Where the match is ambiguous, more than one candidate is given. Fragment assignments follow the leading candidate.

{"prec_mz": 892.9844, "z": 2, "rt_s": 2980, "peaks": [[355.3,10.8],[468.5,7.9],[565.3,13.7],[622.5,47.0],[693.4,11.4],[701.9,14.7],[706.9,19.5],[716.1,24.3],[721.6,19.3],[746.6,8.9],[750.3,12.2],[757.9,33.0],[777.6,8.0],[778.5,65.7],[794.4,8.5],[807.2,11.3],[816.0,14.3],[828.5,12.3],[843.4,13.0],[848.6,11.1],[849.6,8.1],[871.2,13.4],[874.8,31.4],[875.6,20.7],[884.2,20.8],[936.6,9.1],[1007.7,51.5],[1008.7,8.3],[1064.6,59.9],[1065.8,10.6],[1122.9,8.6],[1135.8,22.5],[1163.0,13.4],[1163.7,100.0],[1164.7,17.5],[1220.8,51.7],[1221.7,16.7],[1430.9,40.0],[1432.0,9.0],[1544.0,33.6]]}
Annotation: 355.3 = y3 +ISK(+8), 468.5 = y4 +I, 622.5 = y6 +GP, 721.6 = y7 +V, 1007.7 = y10 +GTQ, 1122.9 = y11 +D, 757.9 = y14^2+ +PR(+10)E, 778.5 = b7, 936.6 = b9 +GT, 1064.6 = b10 +Q, 1163.7 = b11 +V, 1220.8 = b12 +G, 1430.9 = b14 +PI, 716.1 = b14^2+, 1544.0 = b15 +I, 884.2 = p-H2O^2+, 1008.7 = y10 M+1, 1065.8 = b10 M+1, 1164.7 = b11 M+1, 1221.7 = b12 M+1, 1432.0 = b14 M+1
Likeliest peptide: VGNPR(+10)EDGTQVGPIISK(+8) (secure)
Modifications: a heavy SILAC label on R5 and a heavy SILAC label on K17; Calculated mass: 1783.9547 Da; Error: -0.3 ppm; Matched intensity: 71%; Precursor neutral mass: 1783.954 Da; Residues whose order the peaks leave open: V1-N3, P4-E6, G8-T9, S16-K17

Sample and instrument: In terms of species, the sample is from Staphylococcus aureus subsp. aureus str. Newman. Digestion protease: trypsin. The peptide ions were fragmented by CID. MS2 resolution: low (0.5 m/z tolerance).